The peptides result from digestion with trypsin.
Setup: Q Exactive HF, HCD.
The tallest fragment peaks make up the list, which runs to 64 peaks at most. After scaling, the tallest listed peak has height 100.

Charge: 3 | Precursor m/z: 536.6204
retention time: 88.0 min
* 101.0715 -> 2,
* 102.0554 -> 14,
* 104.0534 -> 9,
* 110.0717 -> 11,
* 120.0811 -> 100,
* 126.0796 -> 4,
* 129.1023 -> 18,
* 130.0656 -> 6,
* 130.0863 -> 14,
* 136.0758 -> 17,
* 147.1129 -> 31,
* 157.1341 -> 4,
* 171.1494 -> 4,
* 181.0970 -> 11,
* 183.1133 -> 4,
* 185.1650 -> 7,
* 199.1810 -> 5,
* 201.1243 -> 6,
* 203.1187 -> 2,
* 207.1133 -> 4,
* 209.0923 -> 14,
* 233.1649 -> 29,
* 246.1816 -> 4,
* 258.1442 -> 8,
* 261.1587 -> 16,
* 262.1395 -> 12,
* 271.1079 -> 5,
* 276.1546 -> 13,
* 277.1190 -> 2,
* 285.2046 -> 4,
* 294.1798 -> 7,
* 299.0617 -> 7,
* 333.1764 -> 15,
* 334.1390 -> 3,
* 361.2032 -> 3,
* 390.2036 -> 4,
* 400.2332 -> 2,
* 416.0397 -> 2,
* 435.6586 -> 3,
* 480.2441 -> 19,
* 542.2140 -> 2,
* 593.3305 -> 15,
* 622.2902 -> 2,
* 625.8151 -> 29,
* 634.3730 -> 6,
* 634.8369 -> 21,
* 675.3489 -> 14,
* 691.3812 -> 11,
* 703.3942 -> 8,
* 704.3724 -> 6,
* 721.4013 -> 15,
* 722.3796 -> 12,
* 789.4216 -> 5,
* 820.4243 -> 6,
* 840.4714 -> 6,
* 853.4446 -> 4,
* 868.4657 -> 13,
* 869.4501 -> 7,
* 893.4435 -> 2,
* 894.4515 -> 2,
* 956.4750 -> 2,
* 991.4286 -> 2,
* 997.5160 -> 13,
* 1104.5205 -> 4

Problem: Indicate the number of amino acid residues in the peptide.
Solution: Number of residues: 14.

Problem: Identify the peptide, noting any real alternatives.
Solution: EPLGRVSFELFADK
Estimated confidence: 99%

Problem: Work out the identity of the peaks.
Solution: 102.0554 -> a1; 120.0811 -> imm. F; 129.1023 -> y1-H2O; 130.0863 -> y1-NH3; 147.1129 -> y1; 209.0923 -> b2-H2O; 233.1649 -> int. LF-CO; 261.1587 -> int. LF; 262.1395 -> y2; 277.1190 -> int. FE; 333.1764 -> y3; 334.1390 -> int. FAD; 361.2032 -> b7-H2O++; 390.2036 -> int. FEL; 400.2332 -> int. GRVS; 480.2441 -> y4; 593.3305 -> y5; 634.3730 -> b6-H2O; 634.8369 -> y11++; 691.3812 -> y12++; 704.3724 -> y6-H2O; 721.4013 -> b7-H2O; 722.3796 -> y6; 868.4657 -> b8-H2O; 869.4501 -> y7; 956.4750 -> y8; 997.5160 -> b9-H2O